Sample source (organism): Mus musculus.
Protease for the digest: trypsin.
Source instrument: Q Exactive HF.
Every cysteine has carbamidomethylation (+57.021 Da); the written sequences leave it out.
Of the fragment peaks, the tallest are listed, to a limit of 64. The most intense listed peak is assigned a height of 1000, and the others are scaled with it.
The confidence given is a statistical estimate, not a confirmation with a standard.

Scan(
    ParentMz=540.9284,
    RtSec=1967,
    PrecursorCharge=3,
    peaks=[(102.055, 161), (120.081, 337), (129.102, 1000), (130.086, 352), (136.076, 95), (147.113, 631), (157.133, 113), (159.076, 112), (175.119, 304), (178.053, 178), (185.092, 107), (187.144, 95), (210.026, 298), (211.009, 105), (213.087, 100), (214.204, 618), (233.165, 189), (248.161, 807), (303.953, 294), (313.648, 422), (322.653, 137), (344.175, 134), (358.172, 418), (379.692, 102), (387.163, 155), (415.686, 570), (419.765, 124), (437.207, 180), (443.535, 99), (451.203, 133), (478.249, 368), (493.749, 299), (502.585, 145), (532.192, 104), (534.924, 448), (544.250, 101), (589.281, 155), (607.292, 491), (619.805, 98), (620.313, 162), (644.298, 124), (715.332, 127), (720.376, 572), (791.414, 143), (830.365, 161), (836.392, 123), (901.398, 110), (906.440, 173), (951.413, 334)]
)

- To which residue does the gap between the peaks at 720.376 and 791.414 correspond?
  Gap of 71.038 observed, consistent with residue mass 71.037 for alanine (A).

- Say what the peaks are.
  129.102 y1-H2O
248.161 y2
147.113 y1
720.376 y6
415.686 b7 2+
607.292 y5
534.924 prec-H2O 3+
313.648 b5-H2O 2+
358.172 b6 2+
478.249 y4
130.086 y1-NH3
906.440 y8
102.055 Imm-E
830.365 b7
387.163 b3
589.281 y5-H2O
502.585 y13 3+
791.414 y7
322.653 b5 2+
451.203 b8 2+
715.332 b6
644.298 b5
901.398 b8

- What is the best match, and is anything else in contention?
  * DRDKEADALETETK - 99%